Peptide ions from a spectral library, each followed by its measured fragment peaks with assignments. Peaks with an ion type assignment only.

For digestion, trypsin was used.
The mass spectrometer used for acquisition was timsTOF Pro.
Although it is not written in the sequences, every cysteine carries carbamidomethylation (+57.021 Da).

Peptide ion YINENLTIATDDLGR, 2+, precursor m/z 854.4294
249.160	0.16 "a2"
391.201	0.24 "b3"
460.249	0.15 "y4"
520.238	0.08 "b4"
617.264	0.12 "b5-NH3"
659.308	0.08 "y6-NH3"
676.327	0.43 "y6"
730.347	0.09 "b6-NH3"
747.362	1.00 "b6"
831.402	0.09 "b7-NH3"
860.447	0.43 "y8"
943.477	0.11 "b8-H2O"
961.499	0.15 "b8"
1074.594	0.08 "y10"
1188.611	0.11 "y11"
Posterior probability: 99%

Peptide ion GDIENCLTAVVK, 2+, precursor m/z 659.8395
246.183	0.14 "y2"
258.146	0.07 "a3"
286.142	0.20 "b3"
345.252	0.12 "y3"
357.174	0.08 "internal IEN"
387.188	0.07 "a4"
397.174	0.05 "b4-H2O"
415.180	0.08 "b4"
416.285	0.25 "y4"
489.213	0.06 "internal NCLT"
512.199	0.12 "b5-NH3"
517.335	0.48 "y5"
529.224	0.07 "b5"
630.416	0.43 "y6"
671.238	0.04 "b6-H2O"
672.227	0.05 "b6-NH3"
689.256	0.05 "b6"
790.448	0.54 "y7"
887.471	0.06 "y8-NH3"
904.493	1.00 "y8"
1015.523	0.06 "y9-H2O"
1016.526	0.06 "y9-NH3"
1033.536	0.44 "y9"
Posterior probability: 99%

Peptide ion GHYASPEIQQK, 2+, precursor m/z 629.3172
258.144	0.16 "y2-NH3"
358.152	0.49 "b3"
386.204	0.50 "y3-NH3"
403.227	0.42 "y3"
427.222	0.28 "internal SPEI"
429.190	0.38 "b4"
498.203	0.25 "b5-H2O"
516.217	0.74 "b5"
516.319	0.19 "y4"
600.799	0.31 "y10^2+"
620.308	0.68 "prec-H2O^2+"
725.380	0.19 "y6-NH3"
742.318	0.47 "b7"
742.410	0.76 "y6"
829.435	1.00 "y7"
855.396	0.90 "b8"
900.474	0.98 "y8"
983.461	0.16 "b9"
1063.553	0.31 "y9"
Posterior probability: 99%

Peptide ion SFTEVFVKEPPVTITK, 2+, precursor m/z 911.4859
318.143	0.12 "b3-H2O"
336.157	0.17 "b3"
361.248	0.09 "y3"
447.187	0.46 "b4-H2O"
462.292	0.23 "y4"
465.200	0.47 "b4"
508.310	0.08 "internal PPVTI"
536.273	0.17 "a5"
546.256	0.25 "b5-H2O"
564.263	0.39 "b5"
658.407	0.14 "y6"
693.323	0.33 "b6-H2O"
711.338	0.28 "b6"
755.464	1.00 "y7"
792.388	0.09 "b7-H2O"
810.398	0.23 "b7"
867.486	0.04 "y8-NH3"
884.506	0.37 "y8"
1111.651	0.19 "y10"
Posterior probability: 90%

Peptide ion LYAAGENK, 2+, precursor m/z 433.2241
249.164	0.17 "a2"
261.157	0.38 "y2"
277.152	0.11 "b2"
373.176	0.09 "y3-NH3"
390.200	0.13 "y3"
447.218	0.42 "y4"
518.257	0.44 "y5"
571.276	0.06 "y6-H2O"
589.290	1.00 "y6"
752.351	0.36 "y7"
Posterior probability: 99%